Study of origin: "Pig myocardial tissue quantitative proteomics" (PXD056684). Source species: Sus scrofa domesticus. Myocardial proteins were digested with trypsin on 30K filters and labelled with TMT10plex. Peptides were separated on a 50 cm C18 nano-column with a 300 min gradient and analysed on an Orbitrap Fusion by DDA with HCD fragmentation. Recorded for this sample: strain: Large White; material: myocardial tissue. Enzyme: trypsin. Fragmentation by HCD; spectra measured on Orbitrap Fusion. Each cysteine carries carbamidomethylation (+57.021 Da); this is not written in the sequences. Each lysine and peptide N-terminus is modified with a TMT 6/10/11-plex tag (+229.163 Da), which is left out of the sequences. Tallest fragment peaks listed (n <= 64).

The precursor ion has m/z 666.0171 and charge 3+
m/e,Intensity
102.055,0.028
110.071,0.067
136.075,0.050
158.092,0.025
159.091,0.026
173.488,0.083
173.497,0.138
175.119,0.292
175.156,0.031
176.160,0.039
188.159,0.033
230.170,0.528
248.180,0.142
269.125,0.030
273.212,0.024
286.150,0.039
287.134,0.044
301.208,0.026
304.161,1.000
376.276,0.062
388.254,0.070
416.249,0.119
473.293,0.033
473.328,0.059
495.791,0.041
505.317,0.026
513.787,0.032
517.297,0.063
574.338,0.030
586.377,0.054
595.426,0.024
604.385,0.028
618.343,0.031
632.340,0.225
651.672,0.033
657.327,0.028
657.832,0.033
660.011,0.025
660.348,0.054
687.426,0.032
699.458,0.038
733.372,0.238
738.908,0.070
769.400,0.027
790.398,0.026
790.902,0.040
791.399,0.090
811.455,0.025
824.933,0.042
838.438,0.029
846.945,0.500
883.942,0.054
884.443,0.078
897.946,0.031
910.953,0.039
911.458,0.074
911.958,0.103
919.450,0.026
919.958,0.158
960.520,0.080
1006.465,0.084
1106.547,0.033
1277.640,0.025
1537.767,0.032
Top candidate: WTTDGSEIKTDER (confidence 0.99)
Formula: C80[13C]8H140N20[15N]2O30 | Monoisotopic mass: 1995.0315 Da | Share of listed intensity explained: 67% | Bond coverage: 9 of 12
Labelled peaks:
- 102.06: Imm-E
- 158.09: y1-17
- 159.09: Imm-W
- 175.12: y1
- 230.17: intact tag
- 286.15: y2-18
- 287.13: y2-17
- 304.16: y2
- 388.25: a1
- 416.25: b1
- 495.79: y6^2
- 517.30: b2
- 574.34: KTD internal
- 618.34: b3
- 632.34: y9^2
- 660.01: parent-18^3
- 660.35: parent-18^3+i
- 687.43: SEIK internal
- 733.37: b4
- 738.91: b9^2
- 790.40: b5
- 790.90: y12^2
- 838.44: b11-17^2
- 846.95: b11^2
- 911.46: b12^2
- 911.96: b12^2+i
- 1006.47: b7